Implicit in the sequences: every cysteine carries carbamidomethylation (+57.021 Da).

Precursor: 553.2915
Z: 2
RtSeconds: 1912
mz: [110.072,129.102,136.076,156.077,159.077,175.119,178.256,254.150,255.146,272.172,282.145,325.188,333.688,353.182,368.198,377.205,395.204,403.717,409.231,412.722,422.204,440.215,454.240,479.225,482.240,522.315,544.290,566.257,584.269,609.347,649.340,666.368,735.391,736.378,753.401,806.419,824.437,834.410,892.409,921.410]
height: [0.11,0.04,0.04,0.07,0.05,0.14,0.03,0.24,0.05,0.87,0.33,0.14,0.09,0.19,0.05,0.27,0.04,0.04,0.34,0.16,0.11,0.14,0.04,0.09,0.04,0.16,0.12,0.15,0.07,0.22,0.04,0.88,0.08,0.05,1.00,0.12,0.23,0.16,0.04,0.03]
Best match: (pyro)-QGLASGSLHPR
Estimated probability: 0.99
Elemental formula: C47H76N16O15 | Monoisotopic mass: 1104.5676 Da | Precursor error: +0.8 ppm
Assignments: 110.072: Imm-H | 159.077: internal AS | 175.119: y1+ | 254.150: a3+ | 255.146: y2-NH3+ | 272.172: y2+ | 282.145: b3+ | 325.188: a4+ | 333.688: y6++ | 353.182: b4+ | 368.198: y7-H2O++ | 377.205: y7++ | 395.204: internal GSLH | 403.717: y8-H2O++ | 409.231: y3+ | 412.722: y8++ | 422.204: b5-H2O+ | 440.215: b5+ | 479.225: b6-H2O+ | 522.315: y4+ | 544.290: precursor-H2O++ | 566.257: b7-H2O+ | 584.269: b7+ | 609.347: y5+ | 649.340: y6-NH3+ | 666.368: y6+ | 735.391: y7-H2O+ | 736.378: y7-NH3+ | 753.401: y7+ | 806.419: y8-H2O+ | 824.437: y8+ | 834.410: b9+

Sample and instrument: The specimen is from Moorella thermoacetica ATCC 39073. Experimental condition: strain: ATCC 39073. enzyme=trypsin. Spectra were acquired by HCD fragmentation; the instrument was Orbitrap Fusion Lumos.